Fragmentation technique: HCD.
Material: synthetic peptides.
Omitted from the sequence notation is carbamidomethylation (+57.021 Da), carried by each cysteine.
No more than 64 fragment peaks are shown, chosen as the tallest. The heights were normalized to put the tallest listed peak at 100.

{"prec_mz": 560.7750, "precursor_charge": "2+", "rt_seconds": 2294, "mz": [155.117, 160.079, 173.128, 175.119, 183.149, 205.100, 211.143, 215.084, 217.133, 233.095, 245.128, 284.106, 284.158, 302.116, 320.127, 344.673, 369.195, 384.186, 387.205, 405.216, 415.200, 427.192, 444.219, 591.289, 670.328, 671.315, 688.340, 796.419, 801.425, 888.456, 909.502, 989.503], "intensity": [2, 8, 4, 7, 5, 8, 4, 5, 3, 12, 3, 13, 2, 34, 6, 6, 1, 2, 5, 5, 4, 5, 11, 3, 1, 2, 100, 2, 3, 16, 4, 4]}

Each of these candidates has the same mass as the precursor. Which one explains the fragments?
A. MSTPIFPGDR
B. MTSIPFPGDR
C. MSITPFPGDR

Option B, MTSIPFPGDR.

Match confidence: confident, 99%
Peak identities: y1 +R at 175.119; y4 +PGD at 444.219; y5 +F at 591.289; y6 +P at 688.340; y6^2 at 344.673; y7 +I at 801.425; y8 +S at 888.456; y9 +T at 989.503; b2 +MT at 233.095; b3 +S at 320.127; y4-17 at 427.192; y6-18 at 670.328; y6-17 at 671.315; b2-18 at 215.084; b3-18 at 302.116; b4-18 at 415.200; a2 at 205.100; int(IP-28) at 183.149; int(IP) at 211.143; int(PF-28) at 217.133; int(PF) at 245.128